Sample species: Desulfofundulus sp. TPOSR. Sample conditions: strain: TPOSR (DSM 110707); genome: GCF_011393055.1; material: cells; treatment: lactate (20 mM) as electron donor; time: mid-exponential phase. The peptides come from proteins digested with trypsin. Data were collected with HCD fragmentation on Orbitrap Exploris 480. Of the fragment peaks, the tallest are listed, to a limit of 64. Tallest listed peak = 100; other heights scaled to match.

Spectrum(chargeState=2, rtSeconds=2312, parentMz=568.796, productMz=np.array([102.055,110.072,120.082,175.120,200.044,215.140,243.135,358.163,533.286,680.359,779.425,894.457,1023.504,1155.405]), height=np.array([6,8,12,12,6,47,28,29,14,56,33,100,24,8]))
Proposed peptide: LEDVFNLMR
Confidence: near certain
Mods: none
Calculated monoisotopic mass: 1135.5696 Da
Share of listed intensity explained: 94%
Backbone bonds with an ion: 6 of 8
From protein: Multimeric flavodoxin WrbA (SAMN02745219_00014, A0A1M6A5A3)
Precursor neutral mass: 1135.577 Da
Stretches of unproven order: N6-M8
Interpreted peaks: 175.120 (y1), 533.286 (y4), 680.359 (y5), 779.425 (y6), 894.457 (y7), 1023.504 (y8), 243.135 (b2), 358.163 (b3), 215.140 (a2), 102.055 (imm E), 120.082 (imm F)